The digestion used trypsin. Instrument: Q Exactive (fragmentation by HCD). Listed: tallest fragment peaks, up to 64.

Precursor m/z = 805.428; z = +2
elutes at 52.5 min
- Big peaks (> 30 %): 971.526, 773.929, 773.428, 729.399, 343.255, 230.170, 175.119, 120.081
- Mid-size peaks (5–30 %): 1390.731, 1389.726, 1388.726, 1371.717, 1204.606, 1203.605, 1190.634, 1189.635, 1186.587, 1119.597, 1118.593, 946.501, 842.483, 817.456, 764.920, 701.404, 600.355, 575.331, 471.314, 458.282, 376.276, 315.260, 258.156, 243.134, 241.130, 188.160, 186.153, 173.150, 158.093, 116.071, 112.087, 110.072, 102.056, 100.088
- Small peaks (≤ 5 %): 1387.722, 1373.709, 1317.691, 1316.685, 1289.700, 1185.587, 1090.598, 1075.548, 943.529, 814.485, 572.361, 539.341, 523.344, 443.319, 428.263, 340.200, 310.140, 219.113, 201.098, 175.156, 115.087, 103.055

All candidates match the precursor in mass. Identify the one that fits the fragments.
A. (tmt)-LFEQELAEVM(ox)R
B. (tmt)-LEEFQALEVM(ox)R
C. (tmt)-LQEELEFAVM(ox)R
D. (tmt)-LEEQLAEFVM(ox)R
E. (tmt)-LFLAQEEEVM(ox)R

(C)

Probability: 0.99
Marked peaks:
- immonium E, 102.056
- immonium R-NH3, 112.087
- immonium F, 120.081
- y1-NH3, 158.093
- y1, 175.119
- intact tag, 230.170
- y2-CH4SO, 258.156
- a1, 315.260
- b1, 343.255
- y4-CH4SO, 428.263
- a2, 443.319
- b2, 471.314
- a3, 572.361
- y5-CH4SO, 575.331
- b3, 600.355
- a4, 701.404
- b4, 729.399
- parent-CH4SO++, 773.428
- a5, 814.485
- y7-CH4SO, 817.456
- b5, 842.483
- a6, 943.529
- y8-CH4SO, 946.501
- b6, 971.526
- y9-CH4SO, 1075.548
- a7, 1090.598
- b7, 1118.593
- b7 iso1, 1119.597
- b8, 1189.635
- b8 iso1, 1190.634
- y10-CH4SO, 1203.605
- y10-CH4SO iso1, 1204.606